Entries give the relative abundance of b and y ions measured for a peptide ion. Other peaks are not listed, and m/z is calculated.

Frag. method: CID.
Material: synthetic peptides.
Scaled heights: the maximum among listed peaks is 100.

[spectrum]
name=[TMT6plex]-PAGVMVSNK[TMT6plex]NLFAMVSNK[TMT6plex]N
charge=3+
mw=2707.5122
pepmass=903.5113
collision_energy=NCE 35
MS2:
m/z 398.260; y 4; assignment b2+
m/z 455.282; y 6; assignment b3+
m/z 461.255; y 1; assignment y6++
m/z 490.319; y 3; assignment y2+
m/z 554.350; y 8; assignment b4+
m/z 570.308; y 5; assignment y8++
m/z 604.362; y 5; assignment y3+
m/z 671.899; y 8; assignment b9++
m/z 683.871; y 6; assignment y10++
m/z 685.390; y 11; assignment b5+
m/z 691.394; y 18; assignment y4+
m/z 728.921; y 38; assignment b10++
m/z 784.459; y 20; assignment b6+
m/z 785.463; y 38; assignment b11++
m/z 790.462; y 15; assignment y5+
m/z 858.997; y 100; assignment b12++
m/z 862.500; y 18; assignment y11++
m/z 871.491; y 25; assignment b7+
m/z 894.516; y 47; assignment b13++
m/z 919.522; y 4; assignment y12++
m/z 921.503; y 12; assignment y6+
m/z 960.036; y 40; assignment b14++
m/z 963.038; y 14; assignment y13++
m/z 985.534; y 7; assignment b8+
m/z 992.540; y 17; assignment y7+
m/z 1009.570; y 24; assignment b15++
m/z 1012.572; y 8; assignment y14++
m/z 1053.086; y 9; assignment b16++
m/z 1078.092; y 15; assignment y15++
m/z 1110.108; y 8; assignment b17++
m/z 1127.626; y 4; assignment y16++
m/z 1139.608; y 14; assignment y8+
m/z 1156.137; y 6; assignment y17++
m/z 1191.656; y 4; assignment y18++
m/z 1252.692; y 5; assignment y9+
m/z 1288.737; y 2; assignment b18++
m/z 1366.735; y 5; assignment y10+
m/z 1569.919; y 2; assignment b11+
m/z 1788.024; y 1; assignment b13+

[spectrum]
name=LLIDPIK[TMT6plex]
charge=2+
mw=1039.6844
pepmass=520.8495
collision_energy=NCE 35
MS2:
m/z 227.175; y 30; assignment b2+
m/z 340.259; y 10; assignment b3+
m/z 351.223; y 11; assignment y4++
m/z 376.276; y 12; assignment y1+
m/z 407.765; y 19; assignment y5++
m/z 455.286; y 56; assignment b4+
m/z 464.307; y 5; assignment y6++
m/z 489.360; y 8; assignment y2+
m/z 552.339; y 3; assignment b5+
m/z 586.413; y 100; assignment y3+
m/z 665.423; y 5; assignment b6+
m/z 701.440; y 50; assignment y4+
m/z 814.524; y 24; assignment y5+

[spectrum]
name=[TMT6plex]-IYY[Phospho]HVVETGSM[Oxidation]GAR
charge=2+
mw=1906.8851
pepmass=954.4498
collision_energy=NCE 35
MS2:
m/z 343.254; y 3; assignment b1+
m/z 506.318; y 2; assignment b2+
m/z 594.266; y 2; assignment y6+
m/z 695.314; y 6; assignment y7+
m/z 749.347; y 3; assignment b3+
m/z 783.326; y 1; assignment y13++
m/z 824.357; y 5; assignment y8+
m/z 867.394; y 1; assignment b13++
m/z 886.406; y 8; assignment b4+
m/z 923.425; y 100; assignment y9+
m/z 985.475; y 6; assignment b5+
m/z 1022.494; y 5; assignment y10+
m/z 1084.543; y 6; assignment b6+
m/z 1159.552; y 3; assignment y11+
m/z 1213.586; y 9; assignment b7+
m/z 1565.645; y 3; assignment y13+
m/z 1733.781; y 1; assignment b13+

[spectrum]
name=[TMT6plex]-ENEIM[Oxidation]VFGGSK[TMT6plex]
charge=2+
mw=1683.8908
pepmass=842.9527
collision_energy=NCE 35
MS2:
m/z 577.351; y 67; assignment y4+
m/z 602.298; y 67; assignment b3+
m/z 715.382; y 67; assignment b4+
m/z 724.419; y 100; assignment y5+
m/z 823.488; y 33; assignment y6+
m/z 961.486; y 33; assignment b6+

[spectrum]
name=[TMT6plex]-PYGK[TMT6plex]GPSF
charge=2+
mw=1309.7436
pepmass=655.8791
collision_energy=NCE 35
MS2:
m/z 253.118; y 1; assignment y2+
m/z 327.223; y 1; assignment b1+
m/z 350.171; y 2; assignment y3+
m/z 407.193; y 2; assignment y4+
m/z 452.786; y 44; assignment b4++
m/z 481.297; y 30; assignment b5++
m/z 490.286; y 24; assignment b2+
m/z 492.771; y 2; assignment y7++
m/z 529.824; y 10; assignment b6++
m/z 547.308; y 11; assignment b3+
m/z 573.340; y 100; assignment b7++
m/z 764.450; y 9; assignment y5+
m/z 821.472; y 36; assignment y6+
m/z 904.566; y 4; assignment b4+
m/z 961.587; y 6; assignment b5+
m/z 984.535; y 12; assignment y7+

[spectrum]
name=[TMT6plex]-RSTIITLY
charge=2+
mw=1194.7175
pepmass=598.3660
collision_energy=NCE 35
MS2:
m/z 182.081; y 2; assignment y1+
m/z 295.165; y 7; assignment y2+
m/z 344.221; y 5; assignment b4++
m/z 386.271; y 1; assignment b1+
m/z 396.213; y 1; assignment y3+
m/z 400.763; y 11; assignment b5++
m/z 451.287; y 67; assignment b6++
m/z 473.303; y 1; assignment b2+
m/z 507.829; y 100; assignment b7++
m/z 509.297; y 1; assignment y4+
m/z 574.351; y 2; assignment b3+
m/z 687.435; y 6; assignment b4+
m/z 800.519; y 17; assignment b5+
m/z 901.567; y 20; assignment b6+
m/z 1014.651; y 7; assignment b7+

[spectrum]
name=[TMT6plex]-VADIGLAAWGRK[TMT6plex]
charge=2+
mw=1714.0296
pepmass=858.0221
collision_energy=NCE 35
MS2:
m/z 329.239; y 12; assignment b1+
m/z 376.276; y 22; assignment y1+
m/z 400.276; y 9; assignment b2+
m/z 515.303; y 93; assignment b3+
m/z 515.822; y 13; assignment y7++
m/z 532.377; y 1; assignment y2+
m/z 544.332; y 5; assignment y8++
m/z 589.398; y 9; assignment y3+
m/z 600.874; y 100; assignment y9++
m/z 628.387; y 13; assignment b4+
m/z 658.388; y 4; assignment y10++
m/z 670.388; y 9; assignment b11++
m/z 685.408; y 13; assignment b5+
m/z 693.906; y 5; assignment y11++
m/z 775.478; y 15; assignment y4+
m/z 798.492; y 23; assignment b6+
m/z 846.515; y 12; assignment y5+
m/z 869.529; y 14; assignment b7+
m/z 917.552; y 19; assignment y6+
m/z 940.567; y 13; assignment b8+
m/z 1030.636; y 7; assignment y7+
m/z 1087.657; y 35; assignment y8+
m/z 1126.646; y 4; assignment b9+
m/z 1183.667; y 10; assignment b10+
m/z 1200.741; y 78; assignment y9+
m/z 1315.768; y 10; assignment y10+
m/z 1339.768; y 10; assignment b11+
m/z 1386.806; y 22; assignment y11+

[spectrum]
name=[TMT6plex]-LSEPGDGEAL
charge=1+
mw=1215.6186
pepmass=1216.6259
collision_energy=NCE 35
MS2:
m/z 343.254; y 2; assignment b1+
m/z 430.286; y 8; assignment b2+
m/z 559.329; y 51; assignment b3+
m/z 656.382; y 3; assignment b4+
m/z 658.304; y 32; assignment y7+
m/z 713.403; y 4; assignment b5+
m/z 828.430; y 100; assignment b6+
m/z 874.379; y 2; assignment y9+
m/z 885.452; y 7; assignment b7+
m/z 1014.494; y 43; assignment b8+
m/z 1085.531; y 31; assignment b9+

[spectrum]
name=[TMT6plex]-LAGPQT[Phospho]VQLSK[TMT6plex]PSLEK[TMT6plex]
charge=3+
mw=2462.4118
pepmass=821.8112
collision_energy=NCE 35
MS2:
m/z 343.254; y 14; assignment b1+
m/z 376.276; y 22; assignment y1+
m/z 401.747; y 1; assignment y5++
m/z 414.291; y 15; assignment b2+
m/z 471.313; y 6; assignment b3+
m/z 505.318; y 6; assignment y2+
m/z 568.366; y 5; assignment b4+
m/z 580.376; y 7; assignment y6++
m/z 618.402; y 7; assignment y3+
m/z 623.892; y 15; assignment y7++
m/z 680.434; y 17; assignment y8++
m/z 696.424; y 7; assignment b5+
m/z 705.434; y 7; assignment y4+
m/z 744.464; y 24; assignment y9++
m/z 793.998; y 100; assignment y10++
m/z 802.487; y 57; assignment y5+
m/z 831.473; y 6; assignment b11++
m/z 877.438; y 3; assignment b6+
m/z 880.000; y 6; assignment b12++
m/z 884.505; y 5; assignment y11++
m/z 923.516; y 2; assignment b13++
m/z 948.534; y 7; assignment y12++
m/z 976.507; y 20; assignment b7+
m/z 980.058; y 3; assignment b14++
m/z 997.060; y 4; assignment y13++
m/z 1025.571; y 15; assignment y14++
m/z 1044.579; y 8; assignment b15++
m/z 1061.090; y 13; assignment y15++
m/z 1104.565; y 23; assignment b8+
m/z 1159.745; y 5; assignment y6+
m/z 1217.649; y 2; assignment b9+
m/z 1246.777; y 3; assignment y7+
m/z 1359.861; y 1; assignment y8+
m/z 1487.920; y 11; assignment y9+

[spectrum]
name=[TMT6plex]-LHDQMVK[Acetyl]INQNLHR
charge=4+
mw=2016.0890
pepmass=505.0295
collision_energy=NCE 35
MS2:
m/z 156.593; y 1; assignment y2++
m/z 175.119; y 8; assignment y1+
m/z 213.135; y 1; assignment y3++
m/z 240.660; y 8; assignment b2++
m/z 270.156; y 4; assignment y4++
m/z 298.174; y 18; assignment b3++
m/z 298.835; y 3; assignment y7+++
m/z 312.178; y 18; assignment y2+
m/z 334.185; y 4; assignment y5++
m/z 343.254; y 6; assignment b1+
m/z 355.537; y 1; assignment y8+++
m/z 362.203; y 58; assignment b4++
m/z 375.209; y 15; assignment b7+++
m/z 388.560; y 3; assignment y9+++
m/z 391.207; y 11; assignment y6++
m/z 412.904; y 3; assignment b8+++
m/z 425.262; y 19; assignment y3+
m/z 427.723; y 27; assignment b5++
m/z 432.240; y 2; assignment y10+++
m/z 447.749; y 8; assignment y7++
m/z 450.918; y 8; assignment b9+++
m/z 474.926; y 3; assignment y11+++
m/z 477.257; y 16; assignment b6++
m/z 480.313; y 24; assignment b2+
m/z 493.604; y 33; assignment b10+++
m/z 513.268; y 2; assignment y12+++
m/z 531.619; y 5; assignment b11+++
m/z 532.802; y 21; assignment y8++
m/z 539.305; y 26; assignment y4+
m/z 558.955; y 1; assignment y13+++
m/z 562.310; y 100; assignment b7++
m/z 569.313; y 11; assignment b12+++
m/z 582.336; y 27; assignment y9++
m/z 595.340; y 11; assignment b3+
m/z 615.000; y 14; assignment b13+++
m/z 618.852; y 19; assignment b8++
m/z 647.856; y 36; assignment y10++
m/z 667.363; y 16; assignment y5+
m/z 675.874; y 14; assignment b9++
m/z 711.885; y 8; assignment y11++
m/z 723.399; y 4; assignment b4+
m/z 739.903; y 6; assignment b10++
m/z 769.399; y 5; assignment y12++
m/z 781.406; y 10; assignment y6+
m/z 796.924; y 9; assignment b11++
m/z 853.466; y 5; assignment b12++
m/z 854.439; y 6; assignment b5+
m/z 894.490; y 3; assignment y7+
m/z 953.508; y 5; assignment b6+

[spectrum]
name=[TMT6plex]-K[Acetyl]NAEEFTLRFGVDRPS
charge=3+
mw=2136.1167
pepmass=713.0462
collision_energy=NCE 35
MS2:
m/z 293.182; y 1; assignment b3++
m/z 315.664; y 3; assignment y6++
m/z 359.204; y 14; assignment y3+
m/z 389.198; y 1; assignment y7++
m/z 400.276; y 6; assignment b1+
m/z 422.224; y 2; assignment b5++
m/z 474.231; y 2; assignment y4+
m/z 514.319; y 6; assignment b2+
m/z 523.791; y 4; assignment y9++
m/z 546.282; y 5; assignment b7++
m/z 573.299; y 6; assignment y5+
m/z 574.315; y 5; assignment y10++
m/z 585.356; y 8; assignment b3+
m/z 602.824; y 2; assignment b8++
m/z 630.321; y 16; assignment y6+
m/z 647.849; y 26; assignment y11++
m/z 680.875; y 20; assignment b9++
m/z 754.409; y 4; assignment b10++
m/z 776.891; y 3; assignment y13++
m/z 777.389; y 16; assignment y7+
m/z 782.920; y 5; assignment b11++
m/z 812.410; y 4; assignment y14++
m/z 832.454; y 9; assignment b12++
m/z 843.441; y 25; assignment b5+
m/z 869.431; y 12; assignment y15++
m/z 889.967; y 100; assignment b13++
m/z 933.490; y 1; assignment y8+
m/z 968.018; y 14; assignment b14++
m/z 990.509; y 34; assignment b6+
m/z 1091.557; y 3; assignment b7+
m/z 1204.641; y 1; assignment b8+